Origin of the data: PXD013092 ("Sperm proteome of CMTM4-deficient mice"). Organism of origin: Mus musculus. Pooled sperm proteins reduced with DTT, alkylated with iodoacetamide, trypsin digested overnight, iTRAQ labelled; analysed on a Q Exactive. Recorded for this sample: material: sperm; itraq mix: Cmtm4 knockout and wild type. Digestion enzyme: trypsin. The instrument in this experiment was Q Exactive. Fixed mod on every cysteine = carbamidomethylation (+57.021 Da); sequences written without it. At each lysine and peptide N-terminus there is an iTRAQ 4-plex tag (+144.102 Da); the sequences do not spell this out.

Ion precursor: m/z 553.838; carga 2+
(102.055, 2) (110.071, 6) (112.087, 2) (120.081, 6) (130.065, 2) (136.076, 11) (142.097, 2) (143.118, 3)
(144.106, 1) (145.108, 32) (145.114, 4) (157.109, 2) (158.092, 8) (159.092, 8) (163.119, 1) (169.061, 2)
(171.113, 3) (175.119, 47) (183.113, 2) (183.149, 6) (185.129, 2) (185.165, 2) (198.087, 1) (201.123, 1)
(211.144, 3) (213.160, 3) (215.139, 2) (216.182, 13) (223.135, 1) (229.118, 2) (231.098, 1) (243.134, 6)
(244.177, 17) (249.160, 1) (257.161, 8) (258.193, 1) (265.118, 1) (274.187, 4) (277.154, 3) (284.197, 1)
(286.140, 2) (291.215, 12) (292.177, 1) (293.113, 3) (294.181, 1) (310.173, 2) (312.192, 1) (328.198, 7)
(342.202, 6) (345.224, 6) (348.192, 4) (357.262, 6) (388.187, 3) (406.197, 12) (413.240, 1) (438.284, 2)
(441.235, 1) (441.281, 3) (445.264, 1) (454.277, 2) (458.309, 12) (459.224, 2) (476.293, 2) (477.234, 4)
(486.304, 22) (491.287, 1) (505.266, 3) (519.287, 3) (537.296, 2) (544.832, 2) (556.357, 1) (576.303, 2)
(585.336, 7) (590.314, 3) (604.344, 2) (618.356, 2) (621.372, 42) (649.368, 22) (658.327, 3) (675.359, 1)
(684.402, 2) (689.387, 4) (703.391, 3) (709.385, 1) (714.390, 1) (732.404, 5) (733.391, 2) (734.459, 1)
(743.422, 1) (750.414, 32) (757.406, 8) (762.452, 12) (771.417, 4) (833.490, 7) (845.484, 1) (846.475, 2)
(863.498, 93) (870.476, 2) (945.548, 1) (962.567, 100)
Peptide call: VLEYLAVR - 99%
PTMs: only the fixed ones
Monoisotopic mass: 1105.6617 Da
Bond coverage: 7 of 7
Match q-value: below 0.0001
Order taken from the database: none
Peaks accounted for:
mz,ion
863.498,y7
175.119,y1
621.372,y5
750.414,y6
145.108,cleaved tag
486.304,b3
649.368,b4
244.177,b1
216.182,a1
458.309,y4
406.197,internal LEY
762.452,b5
136.076,Imm-Y
257.161,y2-NH3
158.092,y1-NH3
833.490,b6
328.198,y3-NH3
345.224,y3
243.134,internal LE
357.262,b2
732.404,y6-H2O
348.192,internal YLA
477.234,internal EYLA
274.187,y2
277.154,internal YL
293.113,internal EY
143.118,internal AV-CO
441.281,y4-NH3
171.113,internal AV
388.187,internal LEY-H2O
544.832,prec-H2O 2+
604.344,y5-NH3
102.055,Imm-E
215.139,internal LE-CO
112.087,Imm-R-NH3
185.129,internal LA
157.109,y1-H2O
733.391,y6-NH3
846.475,y7-NH3
265.118,internal EY-CO
734.459,a5
249.160,internal YL-CO
845.484,y7-H2O
284.197,internal LAV